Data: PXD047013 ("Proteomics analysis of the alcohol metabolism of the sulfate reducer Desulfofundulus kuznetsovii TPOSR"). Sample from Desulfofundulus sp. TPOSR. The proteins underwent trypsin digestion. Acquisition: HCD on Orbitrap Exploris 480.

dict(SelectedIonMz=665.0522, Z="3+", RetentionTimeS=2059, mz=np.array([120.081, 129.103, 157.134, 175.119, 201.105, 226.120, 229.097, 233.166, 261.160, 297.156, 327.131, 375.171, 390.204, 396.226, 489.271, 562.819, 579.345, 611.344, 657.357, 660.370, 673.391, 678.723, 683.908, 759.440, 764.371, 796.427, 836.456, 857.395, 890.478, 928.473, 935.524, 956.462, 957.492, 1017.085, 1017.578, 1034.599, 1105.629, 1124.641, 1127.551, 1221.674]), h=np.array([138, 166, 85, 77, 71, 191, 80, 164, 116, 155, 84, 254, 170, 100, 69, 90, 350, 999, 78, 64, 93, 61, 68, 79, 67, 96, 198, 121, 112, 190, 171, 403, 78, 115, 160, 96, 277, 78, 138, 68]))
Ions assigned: F immonium (120.081); y1 (175.119); a2 (233.166); b2 (261.160); int. APQ (297.156); b3 (390.204); b4 (489.271); y10²⁺ (562.819); y11-CH4SO²⁺ (579.345); y11²⁺ (611.344); y11 (1221.674)
Ranking: {"FLEVIGLPPAPQM(+15.99)IKAPR": "90%"}
Modifications: oxidation on M13; Monoisotopic mass: 1992.1230 Da; Precursor mass error: +5.9 ppm; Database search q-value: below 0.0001; Measured neutral mass: 1992.135 Da; Order taken from the database: F1-L2, I5-L7, P9-P17